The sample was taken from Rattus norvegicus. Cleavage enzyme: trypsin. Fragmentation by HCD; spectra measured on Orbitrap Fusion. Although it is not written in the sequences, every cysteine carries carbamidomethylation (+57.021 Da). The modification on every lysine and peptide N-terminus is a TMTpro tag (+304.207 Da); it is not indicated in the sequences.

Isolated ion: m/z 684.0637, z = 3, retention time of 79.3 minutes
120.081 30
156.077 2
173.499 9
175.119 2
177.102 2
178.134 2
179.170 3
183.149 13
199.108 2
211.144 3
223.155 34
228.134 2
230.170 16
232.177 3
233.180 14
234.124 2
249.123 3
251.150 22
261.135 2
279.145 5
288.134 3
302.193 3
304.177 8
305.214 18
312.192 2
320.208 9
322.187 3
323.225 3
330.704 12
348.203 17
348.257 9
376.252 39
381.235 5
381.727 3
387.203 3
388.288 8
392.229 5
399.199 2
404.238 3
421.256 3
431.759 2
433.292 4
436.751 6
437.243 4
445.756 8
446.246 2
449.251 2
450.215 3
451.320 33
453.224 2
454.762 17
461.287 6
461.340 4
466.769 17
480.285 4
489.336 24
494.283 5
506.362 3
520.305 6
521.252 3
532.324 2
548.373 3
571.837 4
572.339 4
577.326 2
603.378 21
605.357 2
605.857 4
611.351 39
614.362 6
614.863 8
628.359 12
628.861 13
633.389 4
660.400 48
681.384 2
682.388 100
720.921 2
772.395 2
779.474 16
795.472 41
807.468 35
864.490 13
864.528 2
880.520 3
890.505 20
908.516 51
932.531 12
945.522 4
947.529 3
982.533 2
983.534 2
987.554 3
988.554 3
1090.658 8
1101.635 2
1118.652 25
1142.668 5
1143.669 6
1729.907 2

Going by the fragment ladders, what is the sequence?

Precursor m/z 684.0637, charge 3+, neutral mass 2049.169 Da.

y ladder, read from the C-terminal end, beginning with water plus a proton (19.018):
y1 451.320: +432.302 = K(+304.21)
y2 611.351: +160.031 = C(+57.02)
y3 682.388: +71.037 = A
y4 795.472: +113.084 = L/I
y5 932.531: +137.059 = H
y7 1142.668: +210.137 = a mass that would fit L/I + P
The last y ion falls 907.51 short of MH+, which corresponds to an unassigned stretch

The b ladder begins at 1.007 (a proton) and is read from the N-terminus:
b1 376.252: +375.245 = A with the terminal +304.21
b2 489.336: +113.084 = L/I
b3 603.378: +114.042 = N
b4 660.400: +57.022 = G
b5 807.468: +147.068 = F
b6 908.516: +101.048 = T
b8 1118.652: +210.136 = a mass that would fit L/I + P

Sequence with mass gaps: ALNGFT[210.136 Da]HLACK. L = Leu or Ile.

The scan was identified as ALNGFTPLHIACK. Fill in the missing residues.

210.136 Da is PL, whose residues add up to 210.137.
Its calculated mass is 2049.169 Da, and the precursor gives 2049.169.

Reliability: 0.99
Assigned peaks:
  120.081 F immonium
  183.149 int(PL-CO)
  199.108 int(TP)
  211.144 int(PL)
  223.155 int(LH-CO)
  228.134 int(LN)
  249.123 int(FT)
  251.150 int(LH)
  305.214 tag ion
  312.192 int(TPL)
  322.187 int(HIA)
  348.203 int(PLH)
  348.257 a1
  376.252 b1
  449.251 int(TPLH)
  451.320 y1
  461.287 int(PLHI)
  461.340 a2
  466.769 y5++
  489.336 b2
  532.324 int(PLHIA)
  571.837 y7++
  572.339 y7++ 13C
  603.378 b3
  611.351 y2
  628.359 b9++
  628.861 b9++ 13C
  660.400 b4
  682.388 y3
  779.474 a5
  795.472 y4
  807.468 b5
  880.520 a6
  890.505 b6-H2O
  908.516 b6
  932.531 y5
  987.554 b7-H2O
  988.554 b7-H2O 13C
  1090.658 a8
  1101.635 b8-NH3
  1118.652 b8
  1142.668 y7
  1143.669 y7 13C